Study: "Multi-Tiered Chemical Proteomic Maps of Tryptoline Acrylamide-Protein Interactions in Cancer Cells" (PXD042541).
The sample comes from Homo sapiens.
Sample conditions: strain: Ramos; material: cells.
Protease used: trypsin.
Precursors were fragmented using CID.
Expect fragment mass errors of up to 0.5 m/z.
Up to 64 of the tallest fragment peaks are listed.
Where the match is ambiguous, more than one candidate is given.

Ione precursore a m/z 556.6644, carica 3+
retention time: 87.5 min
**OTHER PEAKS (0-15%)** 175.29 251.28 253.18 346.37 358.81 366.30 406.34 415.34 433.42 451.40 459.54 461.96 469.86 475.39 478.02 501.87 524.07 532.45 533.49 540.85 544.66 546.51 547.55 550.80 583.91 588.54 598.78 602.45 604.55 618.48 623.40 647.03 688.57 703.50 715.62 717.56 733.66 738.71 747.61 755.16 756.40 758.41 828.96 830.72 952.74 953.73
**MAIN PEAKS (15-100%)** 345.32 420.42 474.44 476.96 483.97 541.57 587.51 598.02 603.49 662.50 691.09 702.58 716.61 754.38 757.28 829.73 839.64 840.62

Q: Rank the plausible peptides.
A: [+304.2071]-AGLGILHDIEGIR
Confidence: 0.99
Runners-up: -

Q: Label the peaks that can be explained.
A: 175.29 = y1, 345.32 = y3, 474.44 = y4, 587.51 = y5, 702.58 = y6, 839.64 = y7, 420.42 = y7(2+), 952.74 = y8, 476.96 = y8(2+), 533.49 = y9(2+), 618.48 = y11(2+), 647.03 = y12(2+), 433.42 = b2, 546.51 = b3, 603.49 = b4, 716.61 = b5, 829.73 = b6, 483.97 = b7(2+), 541.57 = b8(2+), 598.02 = b9(2+), 662.50 = b10(2+), 691.09 = b11(2+), 747.61 = b12(2+), 550.80 = parent-H2O(3+), 475.39 = y4 iso1, 588.54 = y5 iso1, 604.55 = b4 iso1, 703.50 = y6 iso1, 717.56 = b5 iso1, 830.72 = b6 iso1, 840.62 = y7 iso1, 953.73 = y8 iso1

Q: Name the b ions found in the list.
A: b2, b3, b4, b5, b6, b7, b8, b9, b10, b11 and b12.

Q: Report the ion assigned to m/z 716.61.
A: The ion observed at m/z 716.61 is b5. It represents the first 5 residues (AGLGI), charge 1+.